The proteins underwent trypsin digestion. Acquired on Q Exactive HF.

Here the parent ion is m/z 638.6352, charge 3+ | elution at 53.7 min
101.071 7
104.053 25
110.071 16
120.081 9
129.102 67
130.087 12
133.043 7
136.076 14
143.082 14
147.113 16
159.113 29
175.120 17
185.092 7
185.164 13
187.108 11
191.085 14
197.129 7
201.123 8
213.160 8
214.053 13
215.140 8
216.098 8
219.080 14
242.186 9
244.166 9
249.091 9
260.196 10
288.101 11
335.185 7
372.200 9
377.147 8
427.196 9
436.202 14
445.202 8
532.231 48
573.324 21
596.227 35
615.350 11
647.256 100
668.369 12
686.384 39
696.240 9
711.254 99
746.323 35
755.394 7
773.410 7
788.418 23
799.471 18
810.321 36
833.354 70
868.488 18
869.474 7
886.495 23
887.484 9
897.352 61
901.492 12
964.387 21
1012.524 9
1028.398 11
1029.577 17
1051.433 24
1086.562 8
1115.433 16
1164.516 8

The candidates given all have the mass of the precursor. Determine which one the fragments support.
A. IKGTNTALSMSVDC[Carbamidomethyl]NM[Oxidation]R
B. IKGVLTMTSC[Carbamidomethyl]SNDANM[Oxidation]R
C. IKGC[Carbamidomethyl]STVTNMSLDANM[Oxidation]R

A: IKGTNTALSMSVDC[Carbamidomethyl]NM[Oxidation]R. Matches (b and y ions) = 13 for A, 3 for B and 3 for C.

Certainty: 0.98
What each peak is:
imm. M	104.053
imm. C(cam)	133.043
y1	175.120
b2	242.186
b7-NH3(2+)	335.185
y3-CH4SO	372.200
y3	436.202
y4-CH4SO	532.231
y4	596.227
b6	615.350
y5-CH4SO	647.256
b7-H2O	668.369
b7	686.384
y5	711.254
y6-CH4SO	746.323
b8	799.471
y6	810.321
y7-CH4SO	833.354
b9-H2O	868.488
b9-NH3	869.474
b9	886.495
y7	897.352
y8	1028.398
y9-CH4SO	1051.433
b11-H2O	1086.562
y9	1115.433
y10-CH4SO	1164.516